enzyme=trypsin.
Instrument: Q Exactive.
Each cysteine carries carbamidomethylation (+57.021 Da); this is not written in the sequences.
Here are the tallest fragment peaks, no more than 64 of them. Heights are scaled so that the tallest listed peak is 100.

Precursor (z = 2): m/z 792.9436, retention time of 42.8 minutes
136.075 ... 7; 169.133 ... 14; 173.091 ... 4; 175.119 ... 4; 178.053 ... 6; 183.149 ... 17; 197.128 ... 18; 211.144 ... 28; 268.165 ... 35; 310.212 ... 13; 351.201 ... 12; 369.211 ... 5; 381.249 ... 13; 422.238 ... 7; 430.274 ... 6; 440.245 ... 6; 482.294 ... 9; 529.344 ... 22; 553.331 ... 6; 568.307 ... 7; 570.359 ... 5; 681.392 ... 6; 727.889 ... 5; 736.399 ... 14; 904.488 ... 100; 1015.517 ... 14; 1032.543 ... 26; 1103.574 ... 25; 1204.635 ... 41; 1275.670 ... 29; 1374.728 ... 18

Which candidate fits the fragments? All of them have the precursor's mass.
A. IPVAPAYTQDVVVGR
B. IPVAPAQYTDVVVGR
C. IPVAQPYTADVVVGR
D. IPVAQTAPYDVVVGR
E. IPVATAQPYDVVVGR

Candidate E.

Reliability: 99%
Identified fragments: 175.119 (y1 +R), 430.274 (y4 +VVG), 529.344 (y5 +V), 904.488 (y8 +PYD), 1032.543 (y9 +Q), 1103.574 (y10 +A), 1204.635 (y11 +T), 1275.670 (y12 +A), 1374.728 (y13 +V), 736.399 (y14++ +P), 211.144 (b2 +IP), 310.212 (b3 +V), 381.249 (b4 +A), 482.294 (b5 +T), 553.331 (b6 +A), 681.392 (b7 +Q), 1015.517 (y9-NH3), 727.889 (y14-NH3++), 183.149 (a2), 169.133 (int PV-CO), 173.091 (int AT), 197.128 (int PV), 268.165 (int PVA), 369.211 (int PVAT), 568.307 (int PVATAQ), 136.075 (immonium Y)